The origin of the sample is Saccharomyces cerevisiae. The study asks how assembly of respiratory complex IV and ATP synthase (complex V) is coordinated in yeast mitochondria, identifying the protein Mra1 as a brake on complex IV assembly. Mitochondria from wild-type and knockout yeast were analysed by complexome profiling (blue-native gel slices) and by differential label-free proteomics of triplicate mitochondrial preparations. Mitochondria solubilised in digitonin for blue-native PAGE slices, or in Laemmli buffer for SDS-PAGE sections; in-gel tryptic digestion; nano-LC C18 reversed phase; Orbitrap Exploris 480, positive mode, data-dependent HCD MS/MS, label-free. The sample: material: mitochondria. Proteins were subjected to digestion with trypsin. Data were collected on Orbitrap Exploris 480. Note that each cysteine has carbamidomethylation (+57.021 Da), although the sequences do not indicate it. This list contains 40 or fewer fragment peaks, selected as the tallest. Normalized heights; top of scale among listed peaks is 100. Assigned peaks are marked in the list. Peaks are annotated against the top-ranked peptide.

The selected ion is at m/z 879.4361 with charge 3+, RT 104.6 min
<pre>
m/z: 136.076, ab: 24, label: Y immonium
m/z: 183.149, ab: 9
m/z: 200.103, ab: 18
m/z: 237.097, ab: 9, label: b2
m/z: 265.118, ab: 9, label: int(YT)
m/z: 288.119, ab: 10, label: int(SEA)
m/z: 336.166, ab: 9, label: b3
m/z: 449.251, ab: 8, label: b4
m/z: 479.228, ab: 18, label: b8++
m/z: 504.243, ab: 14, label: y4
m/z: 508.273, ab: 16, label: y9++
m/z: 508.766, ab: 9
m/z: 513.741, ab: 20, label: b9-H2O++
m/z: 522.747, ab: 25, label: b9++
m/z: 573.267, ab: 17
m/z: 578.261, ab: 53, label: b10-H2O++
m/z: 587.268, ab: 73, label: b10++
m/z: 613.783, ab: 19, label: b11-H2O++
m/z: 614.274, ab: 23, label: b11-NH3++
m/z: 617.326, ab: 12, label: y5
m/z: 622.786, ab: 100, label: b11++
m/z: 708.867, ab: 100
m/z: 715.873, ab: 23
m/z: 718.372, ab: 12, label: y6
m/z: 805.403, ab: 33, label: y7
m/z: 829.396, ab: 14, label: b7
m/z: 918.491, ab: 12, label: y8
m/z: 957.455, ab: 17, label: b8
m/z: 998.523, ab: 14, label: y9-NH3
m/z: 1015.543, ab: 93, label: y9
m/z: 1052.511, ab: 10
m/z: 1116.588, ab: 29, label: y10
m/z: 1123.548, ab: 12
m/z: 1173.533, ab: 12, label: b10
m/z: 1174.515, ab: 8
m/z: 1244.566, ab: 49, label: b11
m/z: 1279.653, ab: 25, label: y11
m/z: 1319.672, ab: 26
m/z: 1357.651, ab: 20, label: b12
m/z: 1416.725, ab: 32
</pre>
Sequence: (+27.99)-HAVLHDQQSEAIYTPLSTLNNEK
Reliability: very likely
Other candidates: -
Modified residues: formylation on the N-terminus | Formula: C114H178N32O40 | Calculated mass: 2635.2878 Da | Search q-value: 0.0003 | From protein: 2-oxoglutarate dehydrogenase, mitochondrial (KGD1, P20967) | Residues: 682-704 | Species: Saccharomyces cerevisiae | Stretches of unproven order: H1-A2, H5-Q7, N20-K23